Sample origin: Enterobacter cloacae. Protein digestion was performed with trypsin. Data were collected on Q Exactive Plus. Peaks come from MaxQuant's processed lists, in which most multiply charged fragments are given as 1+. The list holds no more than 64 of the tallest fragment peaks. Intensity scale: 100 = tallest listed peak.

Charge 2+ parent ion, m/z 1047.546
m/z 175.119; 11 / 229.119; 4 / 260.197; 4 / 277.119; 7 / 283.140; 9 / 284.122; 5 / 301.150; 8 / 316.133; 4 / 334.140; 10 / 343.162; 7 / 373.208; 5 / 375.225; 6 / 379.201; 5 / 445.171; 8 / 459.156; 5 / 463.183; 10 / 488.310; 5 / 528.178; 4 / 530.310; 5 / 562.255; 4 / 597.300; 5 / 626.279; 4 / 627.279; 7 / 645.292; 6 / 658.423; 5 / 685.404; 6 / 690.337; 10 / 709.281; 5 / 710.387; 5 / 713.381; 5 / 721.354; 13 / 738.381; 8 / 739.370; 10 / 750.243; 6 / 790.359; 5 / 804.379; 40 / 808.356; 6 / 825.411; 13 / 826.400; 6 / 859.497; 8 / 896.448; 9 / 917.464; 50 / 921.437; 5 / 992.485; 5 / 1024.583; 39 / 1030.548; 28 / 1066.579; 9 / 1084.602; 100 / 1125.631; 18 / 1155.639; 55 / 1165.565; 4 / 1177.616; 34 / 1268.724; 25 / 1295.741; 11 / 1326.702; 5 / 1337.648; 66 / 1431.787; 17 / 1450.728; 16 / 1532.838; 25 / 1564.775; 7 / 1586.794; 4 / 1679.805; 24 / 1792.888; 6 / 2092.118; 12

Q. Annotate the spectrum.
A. [(260.20, "y2+"), (375.23, "y3+"), (488.31, "y4+"), (859.50, "y8+"), (1084.60, "y10+"), (1155.64, "y11+"), (1268.72, "y12+"), (1431.79, "y13+"), (1532.84, "y14+"), (334.14, "b3+"), (463.18, "b4+"), (562.26, "b5+"), (316.13, "b3-H2O+"), (445.17, "b4-H2O+"), (645.29, "b6-H2O+"), (808.36, "b7-H2O+"), (921.44, "b8-H2O+"), (597.30, "internal PQSNGI")]

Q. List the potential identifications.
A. EGFEVTYLAPQSNGIIDLK [confident, 99%]

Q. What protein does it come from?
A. Cysteine desulfurase IscS (iscS, A0AA42QW76), residues 117 to 135.

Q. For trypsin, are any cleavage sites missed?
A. Zero.